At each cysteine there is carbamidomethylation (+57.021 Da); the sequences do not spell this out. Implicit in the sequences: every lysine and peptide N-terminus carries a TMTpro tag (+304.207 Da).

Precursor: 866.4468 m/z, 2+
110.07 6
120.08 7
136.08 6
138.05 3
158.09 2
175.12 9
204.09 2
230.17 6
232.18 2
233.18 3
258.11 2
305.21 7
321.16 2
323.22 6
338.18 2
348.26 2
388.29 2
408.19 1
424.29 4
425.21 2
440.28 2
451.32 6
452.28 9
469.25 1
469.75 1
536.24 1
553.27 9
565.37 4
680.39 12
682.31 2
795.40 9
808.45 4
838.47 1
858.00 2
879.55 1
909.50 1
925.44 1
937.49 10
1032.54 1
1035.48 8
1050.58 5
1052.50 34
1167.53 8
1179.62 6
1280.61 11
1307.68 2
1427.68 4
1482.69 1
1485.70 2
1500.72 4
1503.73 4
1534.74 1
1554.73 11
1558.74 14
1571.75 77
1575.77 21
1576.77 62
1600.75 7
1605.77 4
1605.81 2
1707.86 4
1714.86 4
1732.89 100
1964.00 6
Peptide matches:
  FLDQELEQSYR | very strong
Mods: only the fixed ones
Calculated mass: 1730.8800 Da
Precursor mass error: -0.6 ppm
Share of listed intensity explained: 32%
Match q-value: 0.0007
Protein: Adenylate cyclase type 9 (Adcy9, M0R5U4)
Position in protein: 773-783
Organism: Rattus norvegicus
Cleavage: one end was not made by the enzyme
Residues the ladder does not order: none
Interpreted peaks: 175.12 is y1, 338.18 is y2, 425.21 is y3, 553.27 is y4, 682.31 is y5, 795.40 is y6, 1052.50 is y8, 1167.53 is y9, 1280.61 is y10, 452.28 is b1, 565.37 is b2, 680.39 is b3, 808.45 is b4, 937.49 is b5, 1050.58 is b6, 1179.62 is b7, 1307.68 is b8, 158.09 is y1-NH3, 321.16 is y2-NH3, 408.19 is y3-NH3, 536.24 is y4-NH3, 1035.48 is y8-NH3, 424.29 is a1, 909.50 is a5, 120.08 is immonium F, 136.08 is immonium Y, 305.21 is cleaved tag

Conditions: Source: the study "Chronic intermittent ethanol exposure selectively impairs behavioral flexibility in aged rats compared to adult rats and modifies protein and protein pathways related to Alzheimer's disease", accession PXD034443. The sample analysed here came from Rattus norvegicus. Sample details: material: hippocampus; time: young adult (8 weeks old at start); tmt mix: ethanol gavage and water gavage rats; fraction: 19. Proteins were proteolysed with trypsin. These spectra were measured on Q Exactive HF.